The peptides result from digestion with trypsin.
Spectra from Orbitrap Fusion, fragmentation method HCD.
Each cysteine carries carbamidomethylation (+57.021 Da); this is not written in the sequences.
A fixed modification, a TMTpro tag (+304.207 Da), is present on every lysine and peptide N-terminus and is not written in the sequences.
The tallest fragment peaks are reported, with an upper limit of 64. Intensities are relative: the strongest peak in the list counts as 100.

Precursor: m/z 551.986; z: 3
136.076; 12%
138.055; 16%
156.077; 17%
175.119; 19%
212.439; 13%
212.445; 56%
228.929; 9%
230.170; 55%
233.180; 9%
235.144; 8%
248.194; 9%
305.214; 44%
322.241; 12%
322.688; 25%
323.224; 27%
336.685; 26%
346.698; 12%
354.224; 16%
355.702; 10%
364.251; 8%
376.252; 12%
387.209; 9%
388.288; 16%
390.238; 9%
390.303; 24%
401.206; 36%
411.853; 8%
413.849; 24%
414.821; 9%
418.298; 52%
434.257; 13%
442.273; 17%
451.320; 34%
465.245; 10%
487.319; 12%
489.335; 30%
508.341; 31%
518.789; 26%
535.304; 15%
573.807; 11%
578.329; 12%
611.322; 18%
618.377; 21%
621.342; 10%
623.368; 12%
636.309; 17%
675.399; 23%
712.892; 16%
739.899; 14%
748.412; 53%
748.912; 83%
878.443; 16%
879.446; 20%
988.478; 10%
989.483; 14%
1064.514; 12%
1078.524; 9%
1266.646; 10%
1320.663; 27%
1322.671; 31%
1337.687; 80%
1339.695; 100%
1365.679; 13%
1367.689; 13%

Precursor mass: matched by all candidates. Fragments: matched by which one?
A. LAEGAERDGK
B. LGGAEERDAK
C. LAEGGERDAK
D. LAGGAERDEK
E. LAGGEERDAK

Option A: LAEGAERDGK. Per candidate, the matched b and y ions number 10 for A, 2 for B, 6 for C, 3 for D and 3 for E.

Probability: 0.99
Explained peaks: 305.214 tag ion, 390.238 y4 2+, 390.303 a1, 418.298 b1, 451.320 y1, 489.335 b2, 508.341 y2, 518.789 y7 2+, 573.807 b8 2+, 618.377 b3, 623.368 y3, 675.399 b4